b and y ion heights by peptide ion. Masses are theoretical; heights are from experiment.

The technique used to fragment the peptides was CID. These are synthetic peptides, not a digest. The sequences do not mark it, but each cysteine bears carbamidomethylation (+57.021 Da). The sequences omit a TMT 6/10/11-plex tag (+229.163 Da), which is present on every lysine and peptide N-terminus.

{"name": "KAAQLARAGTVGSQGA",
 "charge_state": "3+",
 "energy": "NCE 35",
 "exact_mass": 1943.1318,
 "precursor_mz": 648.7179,
 "mz": [275.135, 294.218, 329.736, 365.255, 419.188, 429.284, 485.826, 518.257, 521.345, 544.296, 587.428, 599.395, 608.326, 619.305, 634.914, 658.465, 663.424, 713.948, 729.502, 747.363, 763.483, 791.993, 835.509, 857.561, 899.539, 903.464, 928.049, 974.501, 1087.585, 1215.644],
 "abundance": [1, 2, 4, 8, 2, 14, 8, 2, 6, 2, 4, 11, 4, 100, 6, 1, 6, 18, 1, 2, 32, 33, 21, 2, 27, 2, 3, 3, 2, 2],
 "ann": ["y3", "b1²⁺", "b2²⁺", "b3²⁺", "y5", "b4²⁺", "b5²⁺", "y6", "b6²⁺", "y12²⁺", "b1", "b7²⁺", "y13²⁺", "y7", "b8²⁺", "b2", "b9²⁺", "b10²⁺", "b3", "y9", "b11²⁺", "b12²⁺", "b13²⁺", "b4", "b14²⁺", "y10", "b15²⁺", "y11", "y12", "y13"]}

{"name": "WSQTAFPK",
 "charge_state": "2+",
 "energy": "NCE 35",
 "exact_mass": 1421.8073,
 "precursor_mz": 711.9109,
 "mz": [376.276, 416.250, 473.328, 503.282, 504.290, 620.397, 631.340, 691.434, 732.388, 792.482, 803.425, 920.540, 950.493, 1007.572, 1047.546],
 "abundance": [14, 22, 100, 12, 2, 25, 17, 16, 16, 19, 36, 8, 62, 28, 1],
 "ann": ["y1", "b1", "y2", "b2", "y7²⁺", "y3", "b3", "y4", "b4", "y5", "b5", "y6", "b6", "y7", "b7"]}

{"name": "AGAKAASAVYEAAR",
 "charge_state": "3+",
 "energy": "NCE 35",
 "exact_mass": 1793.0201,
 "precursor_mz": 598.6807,
 "mz": [175.119, 301.207, 317.193, 358.229, 393.766, 429.266, 446.236, 464.803, 508.319, 543.837, 609.299, 674.903, 683.388, 708.367, 718.907, 739.424, 747.417, 774.943, 779.405, 786.524, 810.461, 866.437, 937.474, 1008.511, 1086.667, 1185.736],
 "abundance": [6, 8, 21, 1, 13, 21, 4, 18, 26, 81, 7, 41, 7, 7, 2, 100, 37, 56, 7, 1, 33, 12, 7, 7, 1, 1],
 "ann": ["y1", "b1", "y3", "b2", "b4²⁺", "b3", "y4", "b6²⁺", "b7²⁺", "b8²⁺", "y5", "b10²⁺", "y11²⁺", "y6", "y12²⁺", "b11²⁺", "y13²⁺", "b12²⁺", "y7", "b4", "b13²⁺", "y8", "y9", "y10", "b8", "b9"]}

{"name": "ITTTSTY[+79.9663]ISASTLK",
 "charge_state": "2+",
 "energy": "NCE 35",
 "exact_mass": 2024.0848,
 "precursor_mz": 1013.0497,
 "mz": [343.254, 376.276, 444.302, 474.800, 489.360, 545.350, 590.407, 596.315, 646.397, 677.440, 690.355, 733.429, 748.477, 791.402, 834.477, 835.509, 948.593, 1077.507, 1190.591, 1191.622, 1277.623, 1292.670, 1348.660, 1379.702, 1435.692, 1480.750, 1536.740, 1581.797, 1649.824, 1682.845],
 "abundance": [45, 73, 35, 1, 30, 37, 35, 1, 60, 63, 1, 30, 38, 4, 24, 100, 64, 24, 49, 43, 6, 34, 13, 75, 3, 36, 2, 26, 6, 48],
 "ann": ["b1", "y1", "b2", "y7²⁺", "y2", "b3", "y3", "y8²⁺", "b4", "y4", "y10²⁺", "b5", "y5", "y12²⁺", "b6", "y6", "y7", "b7", "b8", "y8", "b9", "y9", "b10", "y10", "b11", "y11", "b12", "y12", "b13", "y13"]}

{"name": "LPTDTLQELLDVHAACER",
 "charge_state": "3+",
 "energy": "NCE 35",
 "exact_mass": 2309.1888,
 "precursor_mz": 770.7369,
 "mz": [304.162, 343.254, 372.166, 421.701, 440.307, 464.192, 479.214, 535.229, 541.355, 592.298, 606.266, 656.382, 720.849, 743.325, 757.429, 777.391, 827.914, 842.394, 852.972, 870.513, 885.428, 888.491, 924.009, 935.952, 957.421, 984.478, 998.572, 1004.025, 1068.546, 1070.505, 1127.615, 1183.589, 1240.699, 1312.631, 1353.783, 1440.690, 1468.810, 1567.878],
 "abundance": [1, 22, 19, 19, 2, 12, 5, 40, 8, 19, 62, 33, 7, 100, 43, 1, 16, 34, 22, 48, 3, 31, 27, 1, 61, 43, 19, 2, 20, 38, 32, 14, 10, 6, 8, 2, 11, 12],
 "ann": ["y2", "b1", "y6²⁺", "y7²⁺", "b2", "y3", "y8²⁺", "y4", "b3", "y10²⁺", "y5", "b4", "y12²⁺", "y6", "b5", "y13²⁺", "y14²⁺", "y7", "b13²⁺", "b6", "y15²⁺", "b14²⁺", "b15²⁺", "y16²⁺", "y8", "y17²⁺", "b7", "b16²⁺", "b17²⁺", "y9", "b8", "y10", "b9", "y11", "b10", "y12", "b11", "b12"]}